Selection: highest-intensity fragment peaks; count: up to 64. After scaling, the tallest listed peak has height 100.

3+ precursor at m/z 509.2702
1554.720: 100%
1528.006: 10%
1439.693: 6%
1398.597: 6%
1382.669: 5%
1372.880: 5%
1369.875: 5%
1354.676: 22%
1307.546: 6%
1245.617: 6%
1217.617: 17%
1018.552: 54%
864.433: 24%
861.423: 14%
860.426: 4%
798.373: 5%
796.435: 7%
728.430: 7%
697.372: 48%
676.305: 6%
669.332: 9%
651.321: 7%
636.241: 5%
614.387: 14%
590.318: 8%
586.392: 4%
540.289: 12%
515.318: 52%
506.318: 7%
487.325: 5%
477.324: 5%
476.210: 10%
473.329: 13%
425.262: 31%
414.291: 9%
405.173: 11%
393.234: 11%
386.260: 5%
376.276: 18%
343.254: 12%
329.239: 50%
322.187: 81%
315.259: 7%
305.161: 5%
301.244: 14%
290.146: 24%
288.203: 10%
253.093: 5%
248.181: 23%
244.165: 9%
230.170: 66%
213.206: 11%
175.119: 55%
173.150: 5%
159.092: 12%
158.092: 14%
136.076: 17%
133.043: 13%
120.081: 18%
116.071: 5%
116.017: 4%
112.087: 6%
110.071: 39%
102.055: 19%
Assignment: (tmt)-VWVNEEDHLR - very strong
Mods: a TMT 6/10/11-plex tag on the N-terminus
Calculated monoisotopic mass: 1524.7888 Da
Error: -0.0 ppm
Intensity explained: 39%
Bond coverage: 9 of 9
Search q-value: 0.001
Neutral mass: 1524.789 Da
Termini: one end was not made by the enzyme
Residues the ladder does not order: none
Peak annotations:
* 175.119 = y1+ +R
* 288.203 = y2+ +L
* 425.262 = y3+ +H
* 540.289 = y4+ +D
* 669.332 = y5+ +E
* 798.373 = y6+ +E
* 329.239 = b1+ +(tmt)-V
* 515.318 = b2+ +W
* 614.387 = b3+ +V
* 728.430 = b4+ +N
* 158.092 = y1-NH3+
* 651.321 = y5-H2O+
* 301.244 = a1+
* 487.325 = a2+
* 586.392 = a3+
* 102.055 = immonium E
* 110.071 = immonium H
* 112.087 = immonium R-NH3
* 159.092 = immonium W
* 230.170 = tag ion

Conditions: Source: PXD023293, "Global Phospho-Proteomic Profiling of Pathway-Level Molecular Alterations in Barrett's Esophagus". Organism(s): Homo sapiens. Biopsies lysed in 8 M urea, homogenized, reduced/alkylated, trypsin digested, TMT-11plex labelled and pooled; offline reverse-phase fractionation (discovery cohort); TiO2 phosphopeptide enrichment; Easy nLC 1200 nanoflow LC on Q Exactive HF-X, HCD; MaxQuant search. The sample: material: esophageal biopsy; multiplexed: Barrett's esophagus, paired adjacent normal and non-Barrett's control biopsies. Cleaved with trypsin. Data were collected on Q Exactive HF-X. The peak lists were processed by MaxQuant, which moves fragments of known charge to their 1+ m/z.